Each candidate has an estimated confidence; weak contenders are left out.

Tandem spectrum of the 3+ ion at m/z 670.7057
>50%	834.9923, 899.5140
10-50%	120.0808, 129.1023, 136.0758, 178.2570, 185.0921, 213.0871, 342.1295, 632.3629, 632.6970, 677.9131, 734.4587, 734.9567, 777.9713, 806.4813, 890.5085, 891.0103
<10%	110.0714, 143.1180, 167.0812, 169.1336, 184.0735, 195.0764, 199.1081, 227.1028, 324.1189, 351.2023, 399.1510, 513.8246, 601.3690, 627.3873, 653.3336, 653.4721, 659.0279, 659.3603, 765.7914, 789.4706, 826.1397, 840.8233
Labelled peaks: y5 = 601.3690, y9^2 = 513.8246, y11^2 +QV = 627.3873, y12^2 +T = 677.9131, y13^2 +I = 734.4587, y14^2 +S = 777.9713, y15^2 +G = 806.4813, y16^2 +G = 834.9923, y17^2 +E = 899.5140, y18^3 +P = 632.3629, b2 +DP = 213.0871, b3 +E = 342.1295, b4 +G = 399.1510, y17-H2O^2 = 890.5085, b2-H2O = 195.0764, b3-H2O = 324.1189, a2 = 185.0921, internal PE-CO = 199.1081, internal PE = 227.1028, y18^3+i = 632.6970, y13^2+i = 734.9567, y17-H2O^2+i = 891.0103
Top candidate: DPEGGSITQVARVVIERIA
Confidence: high
Competing matches: none in contention
Formula: C86H148N26O29
Precursor mass error: +2.3 ppm
Backbone bonds with an ion: 10 of 18
From protein: Spondin-1 (SPON1, Q9HCB6)
Residues: 391-409
Taxon: Homo sapiens
Precursor neutral mass: 2009.095 Da

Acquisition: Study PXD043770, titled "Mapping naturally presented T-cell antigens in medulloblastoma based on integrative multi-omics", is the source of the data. Source species: Homo sapiens. Enzyme field: none; sample not digested. For these measurements the instrument was Orbitrap Fusion Lumos and fragmentation was done by HCD.